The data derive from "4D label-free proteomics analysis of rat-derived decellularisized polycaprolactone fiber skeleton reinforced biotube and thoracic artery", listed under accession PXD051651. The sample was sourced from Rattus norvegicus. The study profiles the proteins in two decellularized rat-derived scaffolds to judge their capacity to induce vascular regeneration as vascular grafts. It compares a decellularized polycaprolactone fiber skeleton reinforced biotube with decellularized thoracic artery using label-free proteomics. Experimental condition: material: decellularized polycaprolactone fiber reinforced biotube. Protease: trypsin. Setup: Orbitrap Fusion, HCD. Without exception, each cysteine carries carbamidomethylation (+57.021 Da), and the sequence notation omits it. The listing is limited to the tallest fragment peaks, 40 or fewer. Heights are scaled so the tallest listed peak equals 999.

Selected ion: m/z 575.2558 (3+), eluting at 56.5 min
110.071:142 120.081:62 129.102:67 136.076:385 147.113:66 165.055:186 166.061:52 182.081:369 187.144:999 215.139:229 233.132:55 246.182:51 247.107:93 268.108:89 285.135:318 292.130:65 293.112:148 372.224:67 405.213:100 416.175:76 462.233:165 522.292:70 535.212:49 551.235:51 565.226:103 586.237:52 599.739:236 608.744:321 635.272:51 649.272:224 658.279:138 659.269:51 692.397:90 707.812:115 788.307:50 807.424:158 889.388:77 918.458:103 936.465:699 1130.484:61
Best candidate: FHMDGAEFGHSVVQY [99%]
Modified residues: none
Precursor error: -0.3 ppm
Share of listed intensity explained: 56%
Bond coverage: 9 of 14
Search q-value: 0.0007
Cleavage: one end was not made by the enzyme
Residues whose order the peaks leave open: F1-H2, D4-A6, F8-H10
Peak assignments:
110.07: imm. H
120.08: imm. F
136.08: imm. Y
182.08: y1
285.14: b2
292.13: y2-H2O
293.11: y2-NH3
416.18: b3
565.23: b10 2+
599.74: b11-H2O 2+
608.74: b11 2+
649.27: b12-H2O 2+
658.28: b12 2+
659.27: b6
707.81: b13 2+
788.31: b7
918.46: y8-H2O
936.47: y8